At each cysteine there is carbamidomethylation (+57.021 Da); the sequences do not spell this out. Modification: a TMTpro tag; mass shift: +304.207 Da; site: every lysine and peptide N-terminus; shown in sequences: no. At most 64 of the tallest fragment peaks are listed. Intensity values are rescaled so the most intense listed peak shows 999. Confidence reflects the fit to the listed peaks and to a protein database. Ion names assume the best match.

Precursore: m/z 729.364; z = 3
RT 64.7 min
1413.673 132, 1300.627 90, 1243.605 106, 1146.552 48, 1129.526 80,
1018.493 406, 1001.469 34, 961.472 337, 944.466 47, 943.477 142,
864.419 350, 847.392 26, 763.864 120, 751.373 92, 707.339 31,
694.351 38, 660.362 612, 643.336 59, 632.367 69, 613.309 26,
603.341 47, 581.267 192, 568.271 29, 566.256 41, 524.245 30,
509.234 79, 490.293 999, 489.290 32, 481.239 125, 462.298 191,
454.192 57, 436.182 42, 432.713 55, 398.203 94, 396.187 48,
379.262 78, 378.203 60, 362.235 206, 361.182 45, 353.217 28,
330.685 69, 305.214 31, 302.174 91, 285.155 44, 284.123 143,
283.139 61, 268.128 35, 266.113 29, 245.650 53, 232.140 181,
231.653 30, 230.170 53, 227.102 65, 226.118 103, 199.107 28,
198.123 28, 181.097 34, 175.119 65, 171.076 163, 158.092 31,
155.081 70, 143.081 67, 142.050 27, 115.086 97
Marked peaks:
175.119 y1+ +R
232.140 y2+ +G
361.182 y3+ +E
181.097 y3++
524.245 y4+ +Y
581.267 y5+ +G
694.351 y6+ +I
751.373 y7+ +G
864.419 y8+ +P[Oxidation]
432.713 y8++
961.472 y9+ +P
481.239 y9++
1018.493 y10+ +G
1146.552 y11+ +Q
1243.605 y12+ +P
1300.627 y13+ +G
1413.673 y14+ +P[Oxidation]
707.339 y14++
763.864 y15++ +P[Oxidation]
362.235 b1+ +G
490.293 b2+ +Q
603.341 b3+ +P[Oxidation]
660.362 b4+ +G
943.477 b7+ +P[Oxidation]P[Oxidation]G
158.092 y1-NH3+
847.392 y8-NH3+
1001.469 y10-NH3+
1129.526 y11-NH3+
643.336 b4-NH3+
462.298 a2+
632.367 a4+
143.081 int(P[Oxidation]G-CO)
155.081 int(GP)
171.076 int(P[Oxidation]G)
198.123 int(PQ-CO)
199.107 int(P[Oxidation]P[Oxidation]-CO)
226.118 int(PQ)
227.102 int(P[Oxidation]P[Oxidation])
268.128 int(P[Oxidation]GP)
283.139 int(GPQ)
284.123 int(P[Oxidation]GP[Oxidation])
396.187 int(P[Oxidation]GPQ)
454.192 int(P[Oxidation]GP[Oxidation]P[Oxidation]G)
509.234 int(P[Oxidation]P[Oxidation]GPQ)
566.256 int(P[Oxidation]P[Oxidation]GPQG)
305.214 cleaved tag
Match: GQP[Oxidation]GP[Oxidation]P[Oxidation]GPQGPP[Oxidation]GIGYEGR
Match confidence: 90%
PTMs: oxidation on P3, oxidation on P5, oxidation on P6 and oxidation on P12; Elemental formula: C88[13C]7H145N25[15N]2O32; Calculated monoisotopic mass: 2185.0725 Da; Bond coverage: 18 of 18; Source protein: Collagen alpha-1(XVIII) chain (COL18A1, P39060); Species: Homo sapiens; Observed mass: 2185.070 Da; Residues whose order the peaks leave open: none

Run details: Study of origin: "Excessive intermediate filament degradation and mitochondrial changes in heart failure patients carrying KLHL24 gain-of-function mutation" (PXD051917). Sample from Homo sapiens. Protease used: trypsin. How were the spectra acquired? On Orbitrap Exploris 480, using HCD.